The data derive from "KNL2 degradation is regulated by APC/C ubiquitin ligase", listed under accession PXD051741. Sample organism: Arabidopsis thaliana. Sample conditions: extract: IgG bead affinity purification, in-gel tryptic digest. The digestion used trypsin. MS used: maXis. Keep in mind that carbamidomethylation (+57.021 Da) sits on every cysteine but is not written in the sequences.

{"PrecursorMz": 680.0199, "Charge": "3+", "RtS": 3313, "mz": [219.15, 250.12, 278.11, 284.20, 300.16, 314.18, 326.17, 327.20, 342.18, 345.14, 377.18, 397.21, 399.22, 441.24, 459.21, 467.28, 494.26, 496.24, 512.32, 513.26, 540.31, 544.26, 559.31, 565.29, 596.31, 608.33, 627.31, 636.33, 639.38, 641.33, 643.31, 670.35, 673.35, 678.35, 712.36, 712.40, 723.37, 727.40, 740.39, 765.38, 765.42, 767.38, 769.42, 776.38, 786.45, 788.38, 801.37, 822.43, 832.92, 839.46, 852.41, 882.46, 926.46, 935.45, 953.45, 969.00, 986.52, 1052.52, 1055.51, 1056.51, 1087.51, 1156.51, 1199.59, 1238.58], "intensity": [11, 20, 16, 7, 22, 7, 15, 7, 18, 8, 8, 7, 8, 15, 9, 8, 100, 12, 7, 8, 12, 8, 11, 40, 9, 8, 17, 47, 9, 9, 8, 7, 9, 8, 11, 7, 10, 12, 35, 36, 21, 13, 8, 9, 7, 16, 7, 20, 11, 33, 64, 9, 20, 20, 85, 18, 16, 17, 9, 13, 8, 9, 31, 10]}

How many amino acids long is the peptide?
19 residues.

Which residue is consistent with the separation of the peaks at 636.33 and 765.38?
The step is 129.05; glutamate (E) has residue mass 129.04 and matches it.

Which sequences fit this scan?
AEVVNNLVFVTSEAAPYSK
Confidence: 0.99
Other possibilities: none

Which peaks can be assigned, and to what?
494.26 y4; 953.45 y9; 852.41 y8; 636.33 y6; 565.29 y5; 765.38 y7; 740.39 b7; 839.46 b8; 1199.59 y11; 300.16 b3; 822.43 b8-17; 935.45 y9-18; 342.18 NNL internal; 1052.52 y10; 627.31 b6; 986.52 b9; 441.24 VNNL internal; 723.37 b7-17; 513.26 b5; 399.22 b4; 397.21 y3; 712.40 a7

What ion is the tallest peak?
m/z 494.26: y4, the last 4 residues (PYSK), charge 1+.

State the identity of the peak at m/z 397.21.
Peak at m/z 397.21, assigned y3: the last 3 residues (YSK), charge 1+.